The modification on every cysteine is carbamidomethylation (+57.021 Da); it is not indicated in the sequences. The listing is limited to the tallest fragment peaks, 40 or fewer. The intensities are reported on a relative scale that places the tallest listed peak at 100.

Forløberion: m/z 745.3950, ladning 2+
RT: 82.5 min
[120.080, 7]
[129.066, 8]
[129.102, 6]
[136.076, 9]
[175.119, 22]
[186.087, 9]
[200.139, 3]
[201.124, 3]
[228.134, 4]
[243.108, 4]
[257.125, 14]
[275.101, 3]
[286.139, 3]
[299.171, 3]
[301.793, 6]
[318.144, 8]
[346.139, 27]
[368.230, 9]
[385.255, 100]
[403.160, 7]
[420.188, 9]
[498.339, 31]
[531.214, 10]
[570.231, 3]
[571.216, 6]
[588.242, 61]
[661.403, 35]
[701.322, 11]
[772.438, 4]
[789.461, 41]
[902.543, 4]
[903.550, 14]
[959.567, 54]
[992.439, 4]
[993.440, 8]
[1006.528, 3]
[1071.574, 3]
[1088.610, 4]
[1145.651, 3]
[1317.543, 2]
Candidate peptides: {"[-17.0265]-QYAGQGLQYLPLR": 0.99}
Formula: C69H104N18O19 | Calculated mass: 1488.7725 Da | Precursor mass error: +2.0 ppm | Explained intensity: 88% | Source protein: MGS-like domain-containing protein (SMACR_05730, A0A8S8ZBR0) | Position in protein: 194-206 | Organism: Sordaria macrospora | Precursor neutral mass: 1488.775 Da | Stretches of unproven order: Q1-Y2, P11-L12
Annotated peaks:
  385.255 y3
  588.242 b6
  959.567 y8
  789.461 y6
  661.403 y5
  498.339 y4
  346.139 b3
  175.119 y1
  257.125 internal AGQ
  701.322 b7
  531.214 b5
  368.230 y3-NH3
  420.188 internal YAGQ
  186.087 internal GQ
  136.076 imm. Y
  129.066 internal AG
  318.144 a3
  403.160 b4
  571.216 b6-NH3
  772.438 y6-NH3
  243.108 internal GQG
  902.543 y7
  992.439 b9
  299.171 internal QGL
  570.231 b6-H2O
  275.101 b2

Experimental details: The sample under study is from Sordaria macrospora. Sample conditions: strain: R19027 (wild type); genotype: wild type; genome: PRJNA391581; material: mycelium; time: 7 days; medium: BMM liquid medium; method: trypsin digestion, pH 8. Protease for the digest: trypsin.